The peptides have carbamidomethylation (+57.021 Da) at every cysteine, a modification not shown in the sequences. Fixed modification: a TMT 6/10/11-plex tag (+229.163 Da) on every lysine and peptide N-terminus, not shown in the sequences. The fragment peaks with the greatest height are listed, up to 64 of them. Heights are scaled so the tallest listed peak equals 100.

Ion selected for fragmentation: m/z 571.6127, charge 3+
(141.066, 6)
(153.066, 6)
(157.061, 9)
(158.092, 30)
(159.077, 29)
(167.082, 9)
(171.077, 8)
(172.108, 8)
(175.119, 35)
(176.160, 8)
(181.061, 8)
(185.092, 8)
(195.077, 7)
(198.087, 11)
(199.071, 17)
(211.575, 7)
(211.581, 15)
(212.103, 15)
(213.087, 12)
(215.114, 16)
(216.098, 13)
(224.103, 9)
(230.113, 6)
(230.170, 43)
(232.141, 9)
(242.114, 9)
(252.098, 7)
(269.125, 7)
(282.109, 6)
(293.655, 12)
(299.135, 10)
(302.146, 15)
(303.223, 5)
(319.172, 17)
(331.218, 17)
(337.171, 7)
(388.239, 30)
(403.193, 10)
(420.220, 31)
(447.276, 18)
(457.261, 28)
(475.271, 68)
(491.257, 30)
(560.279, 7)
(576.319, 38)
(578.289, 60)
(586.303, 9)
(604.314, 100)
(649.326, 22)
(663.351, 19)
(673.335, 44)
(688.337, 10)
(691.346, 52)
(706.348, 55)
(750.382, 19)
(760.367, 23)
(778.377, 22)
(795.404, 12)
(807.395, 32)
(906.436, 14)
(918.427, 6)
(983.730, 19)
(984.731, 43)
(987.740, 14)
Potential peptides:
  TGSESSQTGASATSGR (99%)
PTMs: only the fixed ones
Elemental formula: C63[13C]4H114N21[15N]O30
Precursor mass error: -0.8 ppm
Explained intensity: 79%
Cleavages seen: 15 of 15
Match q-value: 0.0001
Protein match: Eukaryotic translation initiation factor 4B (Eif4b, Q8BGD9)
Position in protein: 420-435
What each peak is: 141.07 is int. TG-H2O | 158.09 is y1-NH3 | 159.08 is int. TG | 175.12 is y1 | 198.09 is int. SQ-H2O | 212.10 is int. QT-H2O | 215.11 is y2-NH3 | 216.10 is int. SQ | 230.11 is int. QT | 230.17 is intact tag | 232.14 is y2 | 302.15 is y3-NH3 | 303.22 is a1 | 319.17 is y3 | 331.22 is b1 | 388.24 is b2 | 403.19 is y4-NH3 | 420.22 is y4 | 447.28 is a3 | 457.26 is b3-H2O | 475.27 is b3 | 491.26 is y5 | 560.28 is y6-H2O | 576.32 is a4 | 578.29 is y6 | 586.30 is b4-H2O | 604.31 is b4 | 649.33 is y7 | 663.35 is a5 | 673.34 is b5-H2O | 688.34 is y8-H2O | 691.35 is b5 | 706.35 is y8 | 750.38 is a6 | 760.37 is b6-H2O | 778.38 is b6 | 807.40 is y9 | 906.44 is b7 | 918.43 is y10-NH3

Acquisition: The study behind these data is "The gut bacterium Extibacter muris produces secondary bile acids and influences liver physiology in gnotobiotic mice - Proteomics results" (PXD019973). organism=Mus musculus. Protein cleavage by trypsin. Source instrument: Q Exactive HF.